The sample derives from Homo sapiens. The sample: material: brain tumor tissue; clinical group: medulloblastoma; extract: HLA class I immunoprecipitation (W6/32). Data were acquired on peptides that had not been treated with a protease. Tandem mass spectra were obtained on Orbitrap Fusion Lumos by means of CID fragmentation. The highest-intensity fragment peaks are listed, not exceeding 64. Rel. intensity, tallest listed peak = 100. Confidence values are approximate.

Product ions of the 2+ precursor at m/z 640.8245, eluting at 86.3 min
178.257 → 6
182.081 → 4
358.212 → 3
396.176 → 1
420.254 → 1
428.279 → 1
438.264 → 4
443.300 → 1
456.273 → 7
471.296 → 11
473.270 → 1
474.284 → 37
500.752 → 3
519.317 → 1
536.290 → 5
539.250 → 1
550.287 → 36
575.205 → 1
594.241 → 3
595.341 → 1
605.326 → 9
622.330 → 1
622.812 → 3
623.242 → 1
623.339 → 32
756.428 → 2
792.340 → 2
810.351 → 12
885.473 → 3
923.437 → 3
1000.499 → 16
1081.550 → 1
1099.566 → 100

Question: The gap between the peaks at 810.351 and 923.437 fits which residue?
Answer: Subtraction gives 113.086, which matches the residue mass of leucine or isoleucine (L/I) (113.084).

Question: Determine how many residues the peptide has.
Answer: Residue count: 11.

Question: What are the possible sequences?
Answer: LPFLPSTEDVY (very strong, 99%)

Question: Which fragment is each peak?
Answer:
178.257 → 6 none
182.081 → 4 y1
358.212 → 3 b3
396.176 → 1 y3
420.254 → 1 none
428.279 → 1 none
438.264 → 4 none
443.300 → 1 a4
456.273 → 7 none
471.296 → 11 b4
473.270 → 1 none
474.284 → 37 none
500.752 → 3 none
519.317 → 1 none
536.290 → 5 none
539.250 → 1 none
550.287 → 36 none
575.205 → 1 none
594.241 → 3 none
595.341 → 1 none
605.326 → 9 none
622.330 → 1 none
622.812 → 3 none
623.242 → 1 none
623.339 → 32 none
756.428 → 2 b7
792.340 → 2 y7-H2O
810.351 → 12 y7
885.473 → 3 b8
923.437 → 3 y8
1000.499 → 16 b9
1081.550 → 1 b10-H2O
1099.566 → 100 b10